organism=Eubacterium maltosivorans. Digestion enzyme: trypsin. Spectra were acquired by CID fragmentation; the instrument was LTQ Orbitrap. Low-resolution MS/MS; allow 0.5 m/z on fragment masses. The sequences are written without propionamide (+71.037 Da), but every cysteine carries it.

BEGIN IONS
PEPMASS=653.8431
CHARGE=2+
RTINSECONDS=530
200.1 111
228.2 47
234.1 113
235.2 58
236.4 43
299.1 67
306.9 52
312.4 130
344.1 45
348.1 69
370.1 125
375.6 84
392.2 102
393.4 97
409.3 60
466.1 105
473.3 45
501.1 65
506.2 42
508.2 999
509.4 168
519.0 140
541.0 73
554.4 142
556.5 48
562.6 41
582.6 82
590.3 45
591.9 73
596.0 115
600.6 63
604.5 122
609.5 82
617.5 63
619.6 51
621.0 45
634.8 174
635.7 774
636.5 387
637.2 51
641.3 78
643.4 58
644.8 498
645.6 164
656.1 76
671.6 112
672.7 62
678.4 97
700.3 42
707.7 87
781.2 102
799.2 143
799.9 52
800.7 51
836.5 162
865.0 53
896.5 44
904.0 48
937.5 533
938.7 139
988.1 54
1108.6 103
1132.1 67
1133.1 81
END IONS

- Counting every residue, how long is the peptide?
  12 residues.

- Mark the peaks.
  508.2	y4
836.5	y7
937.5	y8
519.0	y9^2+
554.4	y10^2+
200.1	b2
370.1	b4
671.6	b7
799.2	b8
896.5	b9
609.5	y11-H2O^2+
643.4	a7
644.8	precursor-H2O^2+
509.4	y4 isotope
672.7	b7 isotope

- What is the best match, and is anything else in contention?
  AQAVTEAQPVHR (99%)

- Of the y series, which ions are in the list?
  y4, y7, y8, y9 and y10.